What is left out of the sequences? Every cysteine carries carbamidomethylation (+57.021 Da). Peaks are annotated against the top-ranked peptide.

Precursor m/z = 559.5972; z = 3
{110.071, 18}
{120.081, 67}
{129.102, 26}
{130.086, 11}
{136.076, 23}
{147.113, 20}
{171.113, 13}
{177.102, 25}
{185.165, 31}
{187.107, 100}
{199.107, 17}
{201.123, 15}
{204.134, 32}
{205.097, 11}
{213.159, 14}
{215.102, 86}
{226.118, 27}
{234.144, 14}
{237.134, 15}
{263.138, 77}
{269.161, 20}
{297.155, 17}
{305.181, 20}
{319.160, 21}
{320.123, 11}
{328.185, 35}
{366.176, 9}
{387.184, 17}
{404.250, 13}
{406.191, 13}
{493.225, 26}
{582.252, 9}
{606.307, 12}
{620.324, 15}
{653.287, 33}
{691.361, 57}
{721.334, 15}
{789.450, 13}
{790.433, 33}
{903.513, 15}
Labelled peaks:
147.11  y1 +K
204.13  y2 +G
319.16  y3 +N(deam)
406.19  y4 +S
493.23  y5 +S
606.31  y6 +I
721.33  y7 +D
237.13  b2 +VH
366.18  b3 +E
582.25  b5 +TD
653.29  b6 +A
129.10  y1-H2O
130.09  y1-NH3
187.11  y2-NH3
320.12  int. GFD
387.18  int. TDAV
110.07  imm(H)
120.08  imm(F)
Call: VHETDAVGFDISSN(deam)GK - almost certain, 99%
Molecular formula: C71H109N19O28 | Monoisotopic mass: 1675.7689 Da | Cleavages seen: 11 of 15 | Residues whose order the peaks leave open: V1-H2, T4-D5, V7-F9

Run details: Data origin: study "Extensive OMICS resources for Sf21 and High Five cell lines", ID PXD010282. The study covers Spodoptera frugiperda and Trichoplusia ni. Experimental condition: strain: Sf21; material: cells; extract: tryptic peptides, high pH reversed-phase prefractionated; method: MaxQuant Andromeda peak list, HCD FTMS. Protein digestion was performed with trypsin. The peak lists were processed by MaxQuant, which moves fragments of known charge to their 1+ m/z.